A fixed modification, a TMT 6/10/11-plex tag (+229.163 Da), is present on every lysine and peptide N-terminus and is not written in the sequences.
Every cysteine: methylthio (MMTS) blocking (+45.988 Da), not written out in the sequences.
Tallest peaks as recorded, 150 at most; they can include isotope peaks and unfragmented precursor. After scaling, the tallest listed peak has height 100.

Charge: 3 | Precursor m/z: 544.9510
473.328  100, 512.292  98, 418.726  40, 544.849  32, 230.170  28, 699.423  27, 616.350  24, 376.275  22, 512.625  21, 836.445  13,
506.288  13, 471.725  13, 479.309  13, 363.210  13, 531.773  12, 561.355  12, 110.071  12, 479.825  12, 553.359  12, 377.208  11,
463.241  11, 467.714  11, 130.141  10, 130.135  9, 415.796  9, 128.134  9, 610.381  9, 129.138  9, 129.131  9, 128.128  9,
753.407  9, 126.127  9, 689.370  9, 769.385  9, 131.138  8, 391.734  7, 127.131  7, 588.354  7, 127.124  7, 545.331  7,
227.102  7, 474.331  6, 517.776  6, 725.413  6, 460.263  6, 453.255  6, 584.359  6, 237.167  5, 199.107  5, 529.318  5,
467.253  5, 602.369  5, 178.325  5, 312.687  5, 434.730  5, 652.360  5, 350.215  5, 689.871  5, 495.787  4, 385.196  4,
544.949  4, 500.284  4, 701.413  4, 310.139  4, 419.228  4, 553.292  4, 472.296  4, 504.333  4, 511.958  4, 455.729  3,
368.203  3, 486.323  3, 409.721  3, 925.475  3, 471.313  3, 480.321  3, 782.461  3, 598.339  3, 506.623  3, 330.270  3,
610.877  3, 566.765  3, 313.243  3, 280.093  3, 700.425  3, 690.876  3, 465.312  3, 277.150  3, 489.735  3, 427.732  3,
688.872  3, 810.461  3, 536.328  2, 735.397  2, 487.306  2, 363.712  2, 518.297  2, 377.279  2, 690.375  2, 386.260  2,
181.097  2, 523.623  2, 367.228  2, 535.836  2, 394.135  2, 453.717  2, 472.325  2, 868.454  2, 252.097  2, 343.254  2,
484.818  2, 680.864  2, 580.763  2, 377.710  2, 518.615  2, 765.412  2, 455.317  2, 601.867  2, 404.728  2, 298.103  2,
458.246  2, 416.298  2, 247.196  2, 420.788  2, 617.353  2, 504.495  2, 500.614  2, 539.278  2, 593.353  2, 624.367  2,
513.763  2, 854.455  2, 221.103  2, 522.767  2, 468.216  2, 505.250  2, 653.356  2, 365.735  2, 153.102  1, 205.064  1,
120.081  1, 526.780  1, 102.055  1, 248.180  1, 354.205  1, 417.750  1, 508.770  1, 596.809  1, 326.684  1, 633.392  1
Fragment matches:
102.06 imm E
110.07 imm H
126.13 tag reporter
127.12 tag reporter
127.13 tag reporter
128.13 tag reporter
128.13 tag reporter
129.13 tag reporter
129.14 tag reporter
130.14 tag reporter
130.14 tag reporter
131.14 tag reporter
199.11 int(PE-CO)
227.10 int(PE)
230.17 tag ion
237.17 y2^2
343.25 b1
350.22 y4^2
368.20 b5-H2O^2
376.28 y1
377.21 b5^2
377.28 y1 iso1
377.71 b5^2 iso1
391.73 y5-H3PO4^2
418.73 b6-H3PO4^2
419.23 b6-H3PO4^2 iso1
455.32 y2-H2O
460.26 y6-H3PO4^2
467.25 b7-H3PO4^2
467.71 b6^2
468.22 b6^2 iso1
472.30 b2
473.33 y2
474.33 y2 iso1
512.29 precursor-H3PO4^3
512.63 precursor-H3PO4^3 iso1
529.32 b3
531.77 b8-H3PO4^2
539.28 precursor-NH3^3
544.95 precursor^3
580.76 b8^2
584.36 y3-H2O
588.35 a4
596.81 y9-H3PO4^2
598.34 b4-H2O
602.37 y3
616.35 b4
617.35 b4 iso1
699.42 y4
700.43 y4 iso1
725.41 a5
735.40 b5-H2O
753.41 b5
782.46 y5-H3PO4
836.45 b6-H3PO4
Peptide: LEGSHT[Phospho]PEPK - 0.99
Molecular formula: C63[13C]8H116N15[15N]2O24P; Calculated monoisotopic mass: 1631.8326 Da; Precursor error: -0.9 ppm; Explained intensity: 62%; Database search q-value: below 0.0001; Source protein: Vasculin-like protein 1 (Gpbp1l1, Q6NZP2); Neutral mass: 1631.831 Da

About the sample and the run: The sample was prepared from Mus musculus. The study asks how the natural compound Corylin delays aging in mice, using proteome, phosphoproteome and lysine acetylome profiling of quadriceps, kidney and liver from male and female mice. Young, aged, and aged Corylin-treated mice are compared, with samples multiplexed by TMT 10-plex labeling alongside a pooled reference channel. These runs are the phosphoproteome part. Enzyme: trypsin. Instrument used: Orbitrap Fusion Lumos.